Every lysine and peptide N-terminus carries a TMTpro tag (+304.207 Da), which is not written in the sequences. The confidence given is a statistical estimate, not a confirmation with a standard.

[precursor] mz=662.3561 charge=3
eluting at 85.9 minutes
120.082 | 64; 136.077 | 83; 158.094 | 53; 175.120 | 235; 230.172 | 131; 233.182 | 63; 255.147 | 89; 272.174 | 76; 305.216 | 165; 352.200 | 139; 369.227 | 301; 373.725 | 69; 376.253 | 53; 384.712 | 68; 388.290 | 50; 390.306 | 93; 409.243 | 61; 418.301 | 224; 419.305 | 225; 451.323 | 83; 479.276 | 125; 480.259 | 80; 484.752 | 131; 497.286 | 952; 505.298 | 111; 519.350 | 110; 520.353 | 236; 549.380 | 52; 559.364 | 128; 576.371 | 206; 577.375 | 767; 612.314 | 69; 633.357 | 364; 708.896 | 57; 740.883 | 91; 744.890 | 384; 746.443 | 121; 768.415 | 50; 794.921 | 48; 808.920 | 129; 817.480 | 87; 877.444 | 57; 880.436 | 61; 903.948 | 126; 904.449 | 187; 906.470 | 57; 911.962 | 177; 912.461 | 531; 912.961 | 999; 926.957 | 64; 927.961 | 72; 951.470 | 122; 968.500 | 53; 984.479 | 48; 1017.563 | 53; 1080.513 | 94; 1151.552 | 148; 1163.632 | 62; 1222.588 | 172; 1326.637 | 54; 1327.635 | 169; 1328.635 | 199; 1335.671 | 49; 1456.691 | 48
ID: AEQLAAEAERDQPPR [near certain, 99%]
Chemical formula: C77[13C]7H138N24[15N]2O29; Cleavages seen: 12 of 14; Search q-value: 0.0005; Taxon: Mus musculus
Identified fragments:
mz,ion
497.286,y4
744.890,b11 2+
633.357,b3
369.227,y3
175.120,y1
1222.588,y11-NH3
305.216,cleaved tag
1151.552,y10-NH3
352.200,y3-NH3
484.752,y8 2+
808.920,b12 2+
479.276,y4-H2O
951.470,y8-NH3
746.443,b4
505.298,b2
1080.513,y9-NH3
740.883,y13 2+
255.147,y2-NH3
817.480,b5
480.259,y4-NH3
272.174,y2
612.314,y5
384.712,y6 2+
880.436,y7-NH3
158.094,y1-NH3
968.500,y8
1017.563,b7
376.253,b1
768.415,y6
1335.671,y12-NH3

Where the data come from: Species sampled: Mus musculus. The study examines how protein solubility changes in the mouse hippocampus during aging, profiling soluble and insoluble protein fractions. Samples from different ages and fractions were labelled with 18-plex TMT, pooled, and fractionated by basic pH reverse phase chromatography, so each run holds all conditions. The sample: run type: fraction series; material: hippocampus; fraction: 20. Peptides were generated by digestion with trypsin. Fragmentation: HCD; instrument: Orbitrap Exploris 480.